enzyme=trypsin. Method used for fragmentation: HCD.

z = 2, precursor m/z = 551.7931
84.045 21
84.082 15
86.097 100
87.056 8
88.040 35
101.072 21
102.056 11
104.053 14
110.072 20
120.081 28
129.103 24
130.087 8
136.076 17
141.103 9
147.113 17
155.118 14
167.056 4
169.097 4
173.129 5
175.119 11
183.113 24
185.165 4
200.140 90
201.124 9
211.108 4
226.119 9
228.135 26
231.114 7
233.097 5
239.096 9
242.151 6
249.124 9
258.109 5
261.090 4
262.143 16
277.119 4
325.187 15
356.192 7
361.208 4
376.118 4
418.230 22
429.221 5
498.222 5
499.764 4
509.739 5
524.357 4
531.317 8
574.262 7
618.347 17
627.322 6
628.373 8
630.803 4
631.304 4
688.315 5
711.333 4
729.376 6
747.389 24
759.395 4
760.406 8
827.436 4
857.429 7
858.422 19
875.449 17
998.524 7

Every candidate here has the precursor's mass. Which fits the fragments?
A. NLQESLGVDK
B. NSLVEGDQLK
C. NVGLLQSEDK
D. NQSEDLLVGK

The answer is NLQESLGVDK, option A.

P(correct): 99%
Explained peaks:
y1 +K	147.113
y2 +D	262.143
y3 +V	361.208
y4 +G	418.230
y5 +L	531.317
y6 +S	618.347
y7 +E	747.389
y8 +Q	875.449
b2 +NL	228.135
b3 +Q	356.192
y1-H2O	129.103
y1-NH3	130.087
y7-H2O	729.376
y8-NH3	858.422
y8-H2O²⁺	429.221
b2-NH3	211.108
a1	87.056
a2	200.140
SL-CO internal	173.129
SL-H2O internal	183.113
SL internal	201.124
LQ internal	242.151
QE internal	258.109
imm(E-H2O)	84.045
imm(K-NH3)	84.082
imm(L/I)	86.097
imm(D)	88.040
imm(Q)	101.072
imm(E)	102.056